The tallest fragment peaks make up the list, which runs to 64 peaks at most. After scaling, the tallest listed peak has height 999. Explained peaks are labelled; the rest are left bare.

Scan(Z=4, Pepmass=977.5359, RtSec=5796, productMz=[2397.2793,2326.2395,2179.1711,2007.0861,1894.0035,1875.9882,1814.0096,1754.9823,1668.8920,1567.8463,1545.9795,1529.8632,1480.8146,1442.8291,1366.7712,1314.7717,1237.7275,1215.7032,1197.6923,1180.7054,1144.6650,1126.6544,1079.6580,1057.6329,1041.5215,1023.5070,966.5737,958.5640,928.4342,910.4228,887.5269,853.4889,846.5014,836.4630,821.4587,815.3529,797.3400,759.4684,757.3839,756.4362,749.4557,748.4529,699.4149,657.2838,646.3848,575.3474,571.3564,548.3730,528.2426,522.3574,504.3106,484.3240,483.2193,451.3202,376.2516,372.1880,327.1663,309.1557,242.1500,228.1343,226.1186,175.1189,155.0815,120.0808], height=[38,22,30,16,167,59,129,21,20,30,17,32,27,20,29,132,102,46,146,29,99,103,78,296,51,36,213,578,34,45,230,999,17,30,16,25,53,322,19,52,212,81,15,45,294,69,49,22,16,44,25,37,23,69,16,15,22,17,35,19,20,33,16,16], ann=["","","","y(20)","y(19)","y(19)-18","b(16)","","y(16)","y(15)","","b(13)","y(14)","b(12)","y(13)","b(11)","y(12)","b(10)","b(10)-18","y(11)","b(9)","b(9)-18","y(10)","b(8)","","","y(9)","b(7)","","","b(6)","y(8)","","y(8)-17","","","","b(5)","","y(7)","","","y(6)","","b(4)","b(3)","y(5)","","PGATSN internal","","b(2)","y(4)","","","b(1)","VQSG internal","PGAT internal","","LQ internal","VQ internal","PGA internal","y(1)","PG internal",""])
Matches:
1) [+304.2071]-AQAALQAVSAVQSGNLSLPGATSNEGTLLPGQSPVLR, confident, 99%
Mods: a TMTpro tag on the N-terminus | Formula: C162[13C]7H285N47[15N]2O56 | Share of listed intensity explained: 83% | Backbone bonds with an ion: 30 of 36 | Observed mass: 3906.114 Da | Order not shown by the fragments: G14-L16, P19-A21, P34-L36

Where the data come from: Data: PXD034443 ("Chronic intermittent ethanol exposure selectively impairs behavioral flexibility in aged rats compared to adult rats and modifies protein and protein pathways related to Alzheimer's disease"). Taxon: Rattus norvegicus. Sample conditions: material: hippocampus; time: young adult (8 weeks old at start); tmt mix: ethanol gavage and water gavage rats; fraction: 13. Proteolysis: trypsin. The mass spectrometer was Q Exactive HF.